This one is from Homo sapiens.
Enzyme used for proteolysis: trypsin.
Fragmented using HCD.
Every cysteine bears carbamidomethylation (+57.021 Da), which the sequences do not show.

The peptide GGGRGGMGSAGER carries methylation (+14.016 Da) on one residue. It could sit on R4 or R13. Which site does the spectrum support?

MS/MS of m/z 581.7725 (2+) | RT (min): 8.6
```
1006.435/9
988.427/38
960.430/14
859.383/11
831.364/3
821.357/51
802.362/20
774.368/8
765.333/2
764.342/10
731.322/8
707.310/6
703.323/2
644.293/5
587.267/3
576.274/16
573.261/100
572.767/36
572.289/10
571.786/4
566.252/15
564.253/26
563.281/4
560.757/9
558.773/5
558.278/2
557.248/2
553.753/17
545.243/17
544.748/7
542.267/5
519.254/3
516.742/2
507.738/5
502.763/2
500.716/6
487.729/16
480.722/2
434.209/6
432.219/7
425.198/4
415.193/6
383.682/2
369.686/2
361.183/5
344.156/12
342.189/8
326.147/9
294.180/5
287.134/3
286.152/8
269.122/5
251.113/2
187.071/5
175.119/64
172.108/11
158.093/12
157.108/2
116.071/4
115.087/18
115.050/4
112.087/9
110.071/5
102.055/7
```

The modified site is R4, giving GGGR[Methyl]GGMGSAGER. What is seen for y1 at 175.119, y9 at 821.357 and b12 at 988.427 fits R4 and does not fit R13.

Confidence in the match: almost certain
Annotation: E immonium = 102.06, R-NH3 immonium = 112.09, b2 = 115.05, y1-H2O = 157.11, y1-NH3 = 158.09, y1 = 175.12, internal GE = 187.07, y2-H2O = 286.15, y2-NH3 = 287.13, b4 = 342.19, y3-NH3 = 344.16, y3 = 361.18, y4-NH3 = 415.19, y4 = 432.22, y10-NH3++ = 487.73, y5 = 519.25, y12-NH3++ = 544.75, precursor-H2O++ = 572.77, precursor-NH3++ = 573.26, y6 = 576.27, b7 = 587.27, b8 = 644.29, y7 = 707.31, b9 = 731.32, y8 = 764.34, a10 = 774.37, b10 = 802.36, y9 = 821.36, b11 = 859.38, a12 = 960.43, b12 = 988.43